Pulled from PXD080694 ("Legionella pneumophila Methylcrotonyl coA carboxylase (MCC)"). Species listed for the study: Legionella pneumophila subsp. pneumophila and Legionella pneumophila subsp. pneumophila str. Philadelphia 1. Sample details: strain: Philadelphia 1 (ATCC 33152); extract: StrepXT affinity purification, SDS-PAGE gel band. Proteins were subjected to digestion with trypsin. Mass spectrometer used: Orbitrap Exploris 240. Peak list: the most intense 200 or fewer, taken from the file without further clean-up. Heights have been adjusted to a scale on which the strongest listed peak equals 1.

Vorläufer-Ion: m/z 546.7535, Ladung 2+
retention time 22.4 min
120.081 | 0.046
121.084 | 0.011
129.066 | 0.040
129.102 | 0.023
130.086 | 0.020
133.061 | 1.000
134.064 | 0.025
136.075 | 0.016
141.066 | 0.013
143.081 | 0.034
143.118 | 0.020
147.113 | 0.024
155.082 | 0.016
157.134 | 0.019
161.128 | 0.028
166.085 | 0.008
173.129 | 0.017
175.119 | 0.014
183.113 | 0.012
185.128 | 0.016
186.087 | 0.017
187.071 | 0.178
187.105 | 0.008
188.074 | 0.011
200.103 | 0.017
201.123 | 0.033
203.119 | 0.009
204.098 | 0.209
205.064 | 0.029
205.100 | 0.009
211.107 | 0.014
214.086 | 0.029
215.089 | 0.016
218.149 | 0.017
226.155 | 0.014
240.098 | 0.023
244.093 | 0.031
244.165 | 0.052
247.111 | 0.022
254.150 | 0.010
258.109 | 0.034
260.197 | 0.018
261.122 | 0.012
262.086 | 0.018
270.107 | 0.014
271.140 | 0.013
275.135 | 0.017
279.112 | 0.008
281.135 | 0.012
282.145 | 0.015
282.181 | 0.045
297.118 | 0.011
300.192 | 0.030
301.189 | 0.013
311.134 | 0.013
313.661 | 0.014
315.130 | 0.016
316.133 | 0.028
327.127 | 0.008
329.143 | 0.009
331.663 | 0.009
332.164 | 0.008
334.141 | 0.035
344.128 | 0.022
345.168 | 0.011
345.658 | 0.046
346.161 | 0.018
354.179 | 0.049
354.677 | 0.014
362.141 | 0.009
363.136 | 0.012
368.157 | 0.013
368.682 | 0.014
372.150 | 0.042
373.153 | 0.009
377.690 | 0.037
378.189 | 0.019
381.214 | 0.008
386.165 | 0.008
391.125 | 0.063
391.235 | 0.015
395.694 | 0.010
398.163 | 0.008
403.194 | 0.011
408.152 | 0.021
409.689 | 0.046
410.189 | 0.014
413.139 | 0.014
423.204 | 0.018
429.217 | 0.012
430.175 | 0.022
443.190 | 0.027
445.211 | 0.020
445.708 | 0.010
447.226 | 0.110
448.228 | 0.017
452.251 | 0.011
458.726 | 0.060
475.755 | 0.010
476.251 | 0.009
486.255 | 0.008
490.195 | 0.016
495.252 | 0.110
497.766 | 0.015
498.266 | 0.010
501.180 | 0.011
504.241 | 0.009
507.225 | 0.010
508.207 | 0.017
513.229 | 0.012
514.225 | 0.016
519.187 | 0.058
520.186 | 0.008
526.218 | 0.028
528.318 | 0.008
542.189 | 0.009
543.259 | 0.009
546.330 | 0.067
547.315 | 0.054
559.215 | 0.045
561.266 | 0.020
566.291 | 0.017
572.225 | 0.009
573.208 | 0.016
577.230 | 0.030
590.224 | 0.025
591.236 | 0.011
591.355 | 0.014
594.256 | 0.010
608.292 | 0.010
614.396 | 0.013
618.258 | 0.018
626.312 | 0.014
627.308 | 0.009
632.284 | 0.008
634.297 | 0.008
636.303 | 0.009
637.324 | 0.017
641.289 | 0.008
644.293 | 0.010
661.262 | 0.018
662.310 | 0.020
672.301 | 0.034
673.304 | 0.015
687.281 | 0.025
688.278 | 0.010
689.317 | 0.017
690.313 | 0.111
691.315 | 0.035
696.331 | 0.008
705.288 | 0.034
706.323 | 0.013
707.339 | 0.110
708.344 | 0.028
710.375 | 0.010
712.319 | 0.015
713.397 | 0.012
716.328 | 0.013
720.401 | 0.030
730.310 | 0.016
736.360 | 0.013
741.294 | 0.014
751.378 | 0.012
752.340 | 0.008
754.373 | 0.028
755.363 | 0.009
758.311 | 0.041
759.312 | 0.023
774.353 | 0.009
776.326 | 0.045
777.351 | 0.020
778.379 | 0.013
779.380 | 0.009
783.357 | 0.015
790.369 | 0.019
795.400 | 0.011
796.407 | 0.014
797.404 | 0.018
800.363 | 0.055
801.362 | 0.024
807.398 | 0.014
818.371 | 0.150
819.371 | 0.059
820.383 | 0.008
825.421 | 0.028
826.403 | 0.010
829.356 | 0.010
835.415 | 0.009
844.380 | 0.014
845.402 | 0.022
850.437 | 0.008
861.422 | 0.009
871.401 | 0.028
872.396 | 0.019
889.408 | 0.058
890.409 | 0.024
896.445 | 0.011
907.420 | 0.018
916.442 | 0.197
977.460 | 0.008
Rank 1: ISVM[+15.9949]GGEQAAN (99%)
Modifications: oxidation on M4
Elemental formula: C43H73N13O18S
Theoretical neutral mass: 1091.4917 Da
Precursor error: +0.7 ppm
Bonds covered: 8 of 10
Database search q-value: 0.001
Protein match: Propionyl CoA carboxylase beta subunit (lpg1827, Q5ZUH1)
Neutral mass: 1091.492 Da
Cleavage: one end was not made by the enzyme
Fragment ions: y1 = 133.061, y2 = 204.098, y3 = 275.135, y4 = 403.194, b2 = 201.123, b3 = 300.192, b4 = 447.226, b6 = 561.266, b7 = 690.313, b8 = 818.371, b9 = 889.408, y2-H2O = 186.087, y2-NH3 = 187.071, y3-NH3 = 258.109, y4-NH3 = 386.165, y5-H2O = 514.225, y6-NH3 = 572.225, b2-H2O = 183.113, b3-H2O = 282.181, b4-H2O = 429.217, b6-H2O = 543.259, b7-CH4SO = 626.312, b7-H2O = 672.301, b8-CH4SO = 754.373, b8-H2O = 800.363, b9-H2O = 871.401, b10-CH4SO = 896.445, a2 = 173.129, int(AA) = 143.081, int(QA) = 200.103, int(M[+15.9949]G) = 205.064, int(GGE) = 244.093, int(VM[+15.9949]) = 247.111, int(M[+15.9949]GG) = 262.086, int(QAA) = 271.140, int(GEQ-H2O) = 297.118, int(EQA-H2O) = 311.134, int(GEQ) = 315.130, int(SVM[+15.9949]-H2O) = 316.133, int(EQA) = 329.143, int(SVM[+15.9949]) = 334.141, int(GGEQ) = 372.150, int(M[+15.9949]GGE) = 391.125, y1 M+1 = 134.064, y2-NH3 M+1 = 188.074, y2 M+1 = 205.100, int(GGEQ) M+1 = 373.153, b4 M+1 = 448.228, b7-H2O M+1 = 673.304, b7 M+1 = 691.315, b8-H2O M+1 = 801.362, b8 M+1 = 819.371, b9 M+1 = 890.409